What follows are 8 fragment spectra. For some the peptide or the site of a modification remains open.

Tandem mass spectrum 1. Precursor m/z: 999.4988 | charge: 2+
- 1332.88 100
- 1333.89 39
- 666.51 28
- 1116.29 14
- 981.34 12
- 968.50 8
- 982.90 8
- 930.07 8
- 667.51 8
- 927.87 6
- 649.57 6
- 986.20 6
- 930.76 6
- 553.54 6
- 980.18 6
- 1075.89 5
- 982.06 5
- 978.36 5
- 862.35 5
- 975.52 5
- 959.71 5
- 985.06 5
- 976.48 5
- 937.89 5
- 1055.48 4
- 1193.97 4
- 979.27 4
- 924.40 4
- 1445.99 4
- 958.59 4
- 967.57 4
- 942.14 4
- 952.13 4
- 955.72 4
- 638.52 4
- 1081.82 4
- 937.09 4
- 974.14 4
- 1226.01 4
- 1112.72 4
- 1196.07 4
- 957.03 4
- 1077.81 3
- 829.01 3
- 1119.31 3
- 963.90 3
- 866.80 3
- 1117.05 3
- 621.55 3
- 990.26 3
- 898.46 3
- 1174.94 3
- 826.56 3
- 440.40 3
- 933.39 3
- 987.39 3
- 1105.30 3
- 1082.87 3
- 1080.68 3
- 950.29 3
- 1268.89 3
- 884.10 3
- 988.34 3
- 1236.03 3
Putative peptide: unidentified

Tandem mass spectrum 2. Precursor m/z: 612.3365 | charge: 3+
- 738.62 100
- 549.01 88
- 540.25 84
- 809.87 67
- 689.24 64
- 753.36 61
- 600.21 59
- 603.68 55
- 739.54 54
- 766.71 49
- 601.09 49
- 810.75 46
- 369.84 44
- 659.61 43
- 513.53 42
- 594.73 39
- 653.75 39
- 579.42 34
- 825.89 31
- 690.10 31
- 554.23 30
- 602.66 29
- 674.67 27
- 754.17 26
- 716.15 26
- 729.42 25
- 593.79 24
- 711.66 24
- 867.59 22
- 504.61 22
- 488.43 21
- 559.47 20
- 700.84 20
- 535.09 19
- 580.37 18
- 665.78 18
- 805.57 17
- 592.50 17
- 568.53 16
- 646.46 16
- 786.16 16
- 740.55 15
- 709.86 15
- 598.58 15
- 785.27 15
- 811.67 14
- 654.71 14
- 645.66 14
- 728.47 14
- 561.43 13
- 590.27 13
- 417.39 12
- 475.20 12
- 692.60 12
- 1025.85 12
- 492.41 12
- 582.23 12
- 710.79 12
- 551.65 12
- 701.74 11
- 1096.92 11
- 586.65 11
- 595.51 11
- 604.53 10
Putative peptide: not identified

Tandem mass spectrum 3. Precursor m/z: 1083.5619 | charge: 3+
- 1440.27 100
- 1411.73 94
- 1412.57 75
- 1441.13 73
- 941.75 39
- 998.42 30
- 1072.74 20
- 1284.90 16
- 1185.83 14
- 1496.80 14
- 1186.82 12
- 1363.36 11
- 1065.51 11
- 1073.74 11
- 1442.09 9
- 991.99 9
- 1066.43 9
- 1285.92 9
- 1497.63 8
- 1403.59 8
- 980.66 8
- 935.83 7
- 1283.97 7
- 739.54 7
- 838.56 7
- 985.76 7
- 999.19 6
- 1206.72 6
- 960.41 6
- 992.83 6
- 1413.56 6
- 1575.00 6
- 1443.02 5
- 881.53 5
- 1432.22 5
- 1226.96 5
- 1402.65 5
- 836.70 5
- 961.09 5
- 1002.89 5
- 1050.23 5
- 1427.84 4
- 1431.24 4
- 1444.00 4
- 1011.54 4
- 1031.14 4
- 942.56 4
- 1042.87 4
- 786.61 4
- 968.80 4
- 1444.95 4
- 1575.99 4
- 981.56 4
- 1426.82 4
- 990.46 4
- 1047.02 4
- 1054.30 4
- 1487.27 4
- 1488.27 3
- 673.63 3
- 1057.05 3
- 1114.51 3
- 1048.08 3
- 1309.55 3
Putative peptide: VGVIGPPTDLAYEHEN(+0.98)LGTGPETLLQIAEGR selected as M+1 (uncertain, 40%)
Annotated peaks: y7 at 786.61, y8-H2O at 881.53, y26+++ at 941.75, y28+++ at 998.42, b20++ at 1011.54, y20++ at 1114.51, y22++ at 1206.72, y25++ at 1363.36, y26++ at 1411.73, y27++ at 1440.27, y28++ at 1496.80, y30++ at 1575.00

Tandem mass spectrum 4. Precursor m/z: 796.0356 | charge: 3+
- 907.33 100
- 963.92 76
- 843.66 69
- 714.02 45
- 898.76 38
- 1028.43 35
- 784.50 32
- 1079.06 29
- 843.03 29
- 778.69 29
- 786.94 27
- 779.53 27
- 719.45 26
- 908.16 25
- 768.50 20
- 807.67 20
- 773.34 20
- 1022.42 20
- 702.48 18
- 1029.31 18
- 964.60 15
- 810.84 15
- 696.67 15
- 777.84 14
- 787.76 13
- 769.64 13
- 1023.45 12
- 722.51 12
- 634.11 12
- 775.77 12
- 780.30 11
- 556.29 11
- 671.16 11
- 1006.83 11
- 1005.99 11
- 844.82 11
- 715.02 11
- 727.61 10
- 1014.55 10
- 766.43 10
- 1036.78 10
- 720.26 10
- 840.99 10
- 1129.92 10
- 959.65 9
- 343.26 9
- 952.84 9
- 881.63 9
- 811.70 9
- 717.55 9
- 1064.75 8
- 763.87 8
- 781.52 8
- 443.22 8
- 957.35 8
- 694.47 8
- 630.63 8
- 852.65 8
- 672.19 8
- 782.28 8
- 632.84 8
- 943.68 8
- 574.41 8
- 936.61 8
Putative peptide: DDTELQAWW(+31.99)QEIVNVGHADK (outside chance, 35%)
Annotated peaks: b4-H2O at 443.22, b5 at 574.41, b6 at 702.48, b7 at 773.34, y13++ at 807.67, y14++ at 843.03, y15++ at 907.33, y16++ at 963.92, y17++ at 1028.43

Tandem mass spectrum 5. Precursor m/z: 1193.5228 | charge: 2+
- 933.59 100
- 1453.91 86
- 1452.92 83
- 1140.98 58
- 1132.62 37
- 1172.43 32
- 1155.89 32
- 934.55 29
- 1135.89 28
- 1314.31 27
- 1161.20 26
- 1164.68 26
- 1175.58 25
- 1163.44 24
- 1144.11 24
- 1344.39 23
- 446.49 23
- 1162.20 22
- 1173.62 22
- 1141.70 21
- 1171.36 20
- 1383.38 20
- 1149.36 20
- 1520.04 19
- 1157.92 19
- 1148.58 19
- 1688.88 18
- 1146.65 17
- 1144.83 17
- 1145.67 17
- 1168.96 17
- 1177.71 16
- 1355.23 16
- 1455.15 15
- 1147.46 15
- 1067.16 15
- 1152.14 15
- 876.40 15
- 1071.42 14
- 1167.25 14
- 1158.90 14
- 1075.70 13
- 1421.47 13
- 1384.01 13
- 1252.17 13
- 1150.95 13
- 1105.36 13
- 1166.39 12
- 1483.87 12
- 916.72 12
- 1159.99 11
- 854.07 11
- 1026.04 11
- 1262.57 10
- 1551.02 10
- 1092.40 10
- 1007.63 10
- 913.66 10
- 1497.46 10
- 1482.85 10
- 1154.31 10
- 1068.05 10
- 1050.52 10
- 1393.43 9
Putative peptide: SVSVVAASDSPAHDEPPSDSSQES selected as M+1 (favoured, 65%)
Annotated peaks: y9 at 933.59, y9 isotope at 934.55, b23++ or y23-H2O++ at 1140.98, y11 at 1177.71, b15 at 1452.92, b15 isotope at 1453.91, y14 at 1482.85

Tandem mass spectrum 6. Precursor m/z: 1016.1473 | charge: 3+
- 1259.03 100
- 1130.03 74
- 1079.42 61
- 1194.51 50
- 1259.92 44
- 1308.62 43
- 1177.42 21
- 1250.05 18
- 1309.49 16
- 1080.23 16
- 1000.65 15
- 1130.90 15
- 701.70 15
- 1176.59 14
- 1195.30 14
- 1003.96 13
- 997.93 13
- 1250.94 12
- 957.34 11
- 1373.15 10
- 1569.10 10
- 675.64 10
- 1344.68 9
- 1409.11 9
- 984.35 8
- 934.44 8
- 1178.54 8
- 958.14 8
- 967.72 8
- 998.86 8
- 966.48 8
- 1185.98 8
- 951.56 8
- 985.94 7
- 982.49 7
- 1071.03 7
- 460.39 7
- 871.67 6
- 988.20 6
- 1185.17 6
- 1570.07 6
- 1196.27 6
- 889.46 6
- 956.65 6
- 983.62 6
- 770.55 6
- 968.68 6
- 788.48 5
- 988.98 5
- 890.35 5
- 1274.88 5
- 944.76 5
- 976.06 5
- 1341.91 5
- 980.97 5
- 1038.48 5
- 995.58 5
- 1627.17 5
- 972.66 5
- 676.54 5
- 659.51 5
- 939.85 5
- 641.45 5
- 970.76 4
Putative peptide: TEAEVEETEPN(+0.98)AEETLAAETVDKVPESK (favoured, 80%)
Annotated peaks: y4 at 460.39, b7 at 788.48, b8 at 889.46, y18++ at 966.48, y20++ at 1079.42, y21++ at 1130.03, y22++ at 1194.51, y23-H2O++ at 1250.05, y23++ at 1259.03, y24++ at 1308.62, y25++ at 1373.15, y26++ at 1409.11

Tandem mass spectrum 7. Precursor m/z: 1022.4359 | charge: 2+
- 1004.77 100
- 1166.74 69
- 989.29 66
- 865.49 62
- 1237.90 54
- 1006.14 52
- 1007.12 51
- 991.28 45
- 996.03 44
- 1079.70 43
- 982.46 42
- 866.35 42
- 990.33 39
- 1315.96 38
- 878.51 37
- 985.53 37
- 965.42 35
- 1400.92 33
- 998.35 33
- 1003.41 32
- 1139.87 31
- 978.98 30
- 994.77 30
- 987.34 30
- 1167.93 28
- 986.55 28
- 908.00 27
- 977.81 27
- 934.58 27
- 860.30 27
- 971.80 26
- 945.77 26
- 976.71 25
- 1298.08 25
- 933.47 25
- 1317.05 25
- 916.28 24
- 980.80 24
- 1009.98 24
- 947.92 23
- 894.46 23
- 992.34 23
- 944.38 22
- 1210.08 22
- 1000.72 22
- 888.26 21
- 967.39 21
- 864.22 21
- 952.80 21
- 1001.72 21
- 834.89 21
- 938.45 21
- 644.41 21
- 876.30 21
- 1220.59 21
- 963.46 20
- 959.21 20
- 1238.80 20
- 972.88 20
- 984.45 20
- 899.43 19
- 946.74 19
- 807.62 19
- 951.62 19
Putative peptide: M(+15.99)AFDYYASGAEDQW(+31.99)TLK (outside chance, 35%)
Annotated peaks: b5 at 644.41, b6 at 807.62, b7 at 878.51, y7-NH3 at 934.58, y7 at 951.62, b8 at 965.42, y9 at 1079.70, y10 at 1166.74, y10 isotope at 1167.93, y11 at 1237.90, y11 isotope at 1238.80, y12 at 1400.92

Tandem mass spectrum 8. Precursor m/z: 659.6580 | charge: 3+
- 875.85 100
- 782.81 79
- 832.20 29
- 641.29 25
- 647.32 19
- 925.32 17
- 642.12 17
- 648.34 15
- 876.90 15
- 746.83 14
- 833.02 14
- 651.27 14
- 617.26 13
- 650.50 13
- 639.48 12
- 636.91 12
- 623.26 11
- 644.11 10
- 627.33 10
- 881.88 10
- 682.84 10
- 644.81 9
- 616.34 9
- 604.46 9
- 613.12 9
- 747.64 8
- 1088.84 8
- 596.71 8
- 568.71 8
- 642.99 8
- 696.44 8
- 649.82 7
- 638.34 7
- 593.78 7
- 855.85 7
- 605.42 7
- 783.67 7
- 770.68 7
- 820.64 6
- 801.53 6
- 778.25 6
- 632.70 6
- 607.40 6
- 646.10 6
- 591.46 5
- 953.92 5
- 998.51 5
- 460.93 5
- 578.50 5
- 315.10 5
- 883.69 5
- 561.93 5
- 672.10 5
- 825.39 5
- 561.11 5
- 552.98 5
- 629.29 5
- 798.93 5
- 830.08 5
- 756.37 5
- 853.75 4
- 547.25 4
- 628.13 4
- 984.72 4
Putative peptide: AGVSVAEVEHDLYEW(+31.99)LK (probable, 85%)
Modified residues: dioxidation on W15
Theoretical neutral mass: 1975.9527 Da
Annotated peaks: b4 at 315.10, b12++ at 604.46, y4 at 607.40, y15+++ at 617.26, y11++ at 746.83, y12++ at 782.81, y13++ at 832.20, y14++ at 875.85, y15++ at 925.32, y7 at 998.51

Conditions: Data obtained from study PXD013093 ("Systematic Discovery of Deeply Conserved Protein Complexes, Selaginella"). Taxon: Selaginella moellendorffii. Native extract in Tris/NaCl/NP40 buffer; SEC or triple-column ion exchange (PolyWax, PolyWax, PolyCAT) HPLC fractionation; SP3 or ultrafiltration buffer exchange, reduction/alkylation, trypsin digest, C18 desalting; 75 min data-dependent LC-MS/MS on Orbitrap Fusion/Lumos. The protein sample was treated with trypsin for digestion. Recorded on Orbitrap Fusion Lumos. Fragment tolerance: 0.5 m/z.